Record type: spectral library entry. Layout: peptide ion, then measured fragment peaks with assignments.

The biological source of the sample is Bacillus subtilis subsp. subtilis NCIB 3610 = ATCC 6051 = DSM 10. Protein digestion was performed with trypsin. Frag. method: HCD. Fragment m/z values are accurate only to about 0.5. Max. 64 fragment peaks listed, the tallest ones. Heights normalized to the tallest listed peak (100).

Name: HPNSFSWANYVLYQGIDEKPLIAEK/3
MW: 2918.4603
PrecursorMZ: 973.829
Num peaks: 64
201.13 24
211.06 25
228.20 47
235.08 91 b2
258.11 37
260.16 30
276.23 28 y2
316.01 25
324.26 27
331.14 43
341.18 28
347.24 55 y3
349.02 29 b3
384.25 28
395.21 28
409.31 26
412.11 75
455.36 28
460.23 32 y4
487.11 24
521.67 49
524.20 31
525.20 36
541.12 39
578.94 26
581.12 26
594.34 38
598.12 38
602.88 49 b10 2+
603.69 36
607.32 23
619.00 38
643.35 32
652.46 50 b11 2+
662.49 39
669.20 32
670.13 100 b6 or y6
671.05 49
724.20 34
796.38 25
798.42 40 y7
809.40 30 y14 2+
838.43 27
856.29 35 b7
894.34 26
909.34 23 b8-H2O or y8-H2O
910.93 33
926.88 25
927.78 31
928.90 35
931.88 24
953.34 27
957.28 25
968.39 53
1009.45 26
1023.29 27 b9-H2O
1024.16 44
1037.69 31
1041.31 47 b9
1042.33 75 y9
1059.48 55
1110.40 42
1138.69 45
1186.39 25 b10-H2O
How sure: 99%

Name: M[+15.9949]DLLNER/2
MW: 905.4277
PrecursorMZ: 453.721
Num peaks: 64
201.12 8
209.19 18
217.09 18
226.14 7
239.07 8
240.10 8
244.12 13
245.13 6
257.10 10
258.22 11
263.09 29 b2
266.05 7
267.19 7
276.08 7
284.20 25
294.20 8
304.22 12 y2
312.24 18
327.06 7
340.15 12
341.04 6
352.14 7
355.18 8
358.14 7 b3-H2O
359.27 6
376.32 30 b3
383.20 8
385.24 12
392.18 10
401.20 12 y3-NH3
404.97 6
409.28 8
413.07 11
417.11 8
418.18 58 y3
419.13 12 y3 isotope
421.89 42
436.11 12
437.05 8
444.90 23 p-H2O 2+
459.16 7
459.96 7
488.95 7
514.15 8 y4-NH3
516.15 9
530.15 14
531.17 100 y4
532.25 17 y4 isotope
539.41 8
550.28 6
578.69 7
587.31 9
588.02 11
631.30 8
644.26 41 y5
645.25 13 y5 isotope
667.23 7
668.15 10
669.17 7
698.34 13
759.30 21 y6
760.28 7 y6 isotope
769.22 27
770.26 9
How sure: 99%

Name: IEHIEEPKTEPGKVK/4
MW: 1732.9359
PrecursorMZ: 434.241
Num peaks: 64
213.15 18
215.23 66
221.12 20
223.09 25
226.11 44
243.13 37 b2
246.10 24 y2
249.14 54
251.12 25
255.78 34
258.08 21
264.82 100
267.11 51
283.14 38
285.14 17
320.23 18
322.77 23
328.59 74
335.25 20
349.39 20
362.13 34 b3-H2O
363.07 54
369.44 19
373.86 81
376.84 30
380.15 68 b3
382.19 24
387.57 26
389.04 17
401.51 23
406.20 21
412.23 19
416.34 45
417.35 23
425.53 59
429.97 36 p-H2O 4+
431.22 39 y4
444.08 17
482.96 28
484.16 18
491.18 18
492.31 99 y9 2+
493.17 23
498.17 88 y13 3+
509.19 44
528.30 98 y5
529.25 45 y5 isotope
530.25 25
535.13 68
538.96 20
541.05 47
603.97 19 b10 2+
621.35 30 y11 2+
622.22 28
623.77 18
638.15 18
677.79 21 y12 2+
680.10 19
683.18 19
697.25 29
698.23 53
751.22 28 b6
754.18 17
758.29 35
How sure: 99%